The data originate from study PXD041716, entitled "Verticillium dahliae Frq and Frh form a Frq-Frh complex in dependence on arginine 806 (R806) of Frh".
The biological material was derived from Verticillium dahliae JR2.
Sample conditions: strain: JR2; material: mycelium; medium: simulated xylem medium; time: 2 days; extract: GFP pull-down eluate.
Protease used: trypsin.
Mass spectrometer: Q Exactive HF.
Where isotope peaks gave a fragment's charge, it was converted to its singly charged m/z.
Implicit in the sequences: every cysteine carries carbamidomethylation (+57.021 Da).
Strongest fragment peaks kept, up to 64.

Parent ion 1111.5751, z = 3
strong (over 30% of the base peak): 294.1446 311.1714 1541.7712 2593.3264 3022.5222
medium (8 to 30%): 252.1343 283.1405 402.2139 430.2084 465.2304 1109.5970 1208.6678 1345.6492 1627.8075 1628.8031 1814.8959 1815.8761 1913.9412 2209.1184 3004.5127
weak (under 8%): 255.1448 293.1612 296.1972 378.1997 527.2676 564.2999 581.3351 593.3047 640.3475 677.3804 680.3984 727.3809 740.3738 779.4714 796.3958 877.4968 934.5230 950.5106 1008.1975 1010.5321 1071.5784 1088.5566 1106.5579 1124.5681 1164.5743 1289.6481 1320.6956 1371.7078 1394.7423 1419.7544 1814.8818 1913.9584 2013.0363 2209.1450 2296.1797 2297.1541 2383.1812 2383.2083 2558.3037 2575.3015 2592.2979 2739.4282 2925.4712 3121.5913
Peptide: NPVPGGAFPISSPVVVWSPVGGCHGSIIVSSGSK
How sure: confident
Mass error: +0.3 ppm; Observed mass: 3331.703 Da; Order taken from the database: N1-P2, G5-A7, P9-I10, P13-V14, P19-V20, G21-C23, S26-I27, S31-K34
What each peak is: [(283.1405, "int PGGA"), (293.1612, "b3-H2O"), (294.1446, "b3-NH3"), (296.1972, "int PVV"), (311.1714, "b3"), (378.1997, "y4"), (430.2084, "int PGGAF"), (465.2304, "y5"), (564.2999, "y6"), (593.3047, "b7"), (677.3804, "y7"), (740.3738, "b8"), (877.4968, "y9"), (934.5230, "y10"), (950.5106, "b10"), (1071.5784, "y11"), (1106.5579, "b12-H2O"), (1124.5681, "b12"), (1320.6956, "b14"), (1345.6492, "y14"), (1419.7544, "b15"), (1541.7712, "y16"), (1628.8031, "y17"), (1814.8818, "y18"), (1815.8761, "y18 isotope"), (1913.9584, "y19"), (2013.0363, "y20"), (2209.1450, "y22"), (2296.1797, "y23"), (2383.2083, "y24"), (2575.3015, "y26-H2O"), (2593.3264, "y26"), (2925.4712, "y30"), (3004.5127, "y31-H2O"), (3022.5222, "y31"), (3121.5913, "y32")]